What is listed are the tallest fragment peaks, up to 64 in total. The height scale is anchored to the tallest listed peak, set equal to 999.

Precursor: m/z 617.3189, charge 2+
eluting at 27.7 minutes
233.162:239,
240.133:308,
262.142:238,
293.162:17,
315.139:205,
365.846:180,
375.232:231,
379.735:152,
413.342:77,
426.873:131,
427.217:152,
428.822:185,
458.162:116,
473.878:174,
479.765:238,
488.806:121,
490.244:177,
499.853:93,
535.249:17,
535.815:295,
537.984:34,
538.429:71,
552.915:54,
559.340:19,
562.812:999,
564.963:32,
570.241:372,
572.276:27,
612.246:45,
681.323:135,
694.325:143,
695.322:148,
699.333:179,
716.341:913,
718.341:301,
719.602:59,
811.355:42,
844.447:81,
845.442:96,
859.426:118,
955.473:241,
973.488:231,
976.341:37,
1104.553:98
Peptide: FIEKPEDLDK [0.99]
Mods: none
Chemical formula: C56H88N12O19
Calculated monoisotopic mass: 1232.6289 Da
Precursor neutral mass: 1232.623 Da
Peaks accounted for:
233.162  a2
262.142  y2
375.232  y3
490.244  y4
570.241  int. PEDLD
699.333  y6-NH3
716.341  y6
844.447  y7
859.426  b7
955.473  b8-NH3
973.488  y8

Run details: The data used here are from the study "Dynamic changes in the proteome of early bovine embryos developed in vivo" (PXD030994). The sample is from Bos taurus. Sample conditions: strain: Holstein (donor dams); material: pooled embryos; setting: developed in vivo; time: blastocyst. Digestion was done with trypsin. Mass spectrometer used: timsTOF Pro.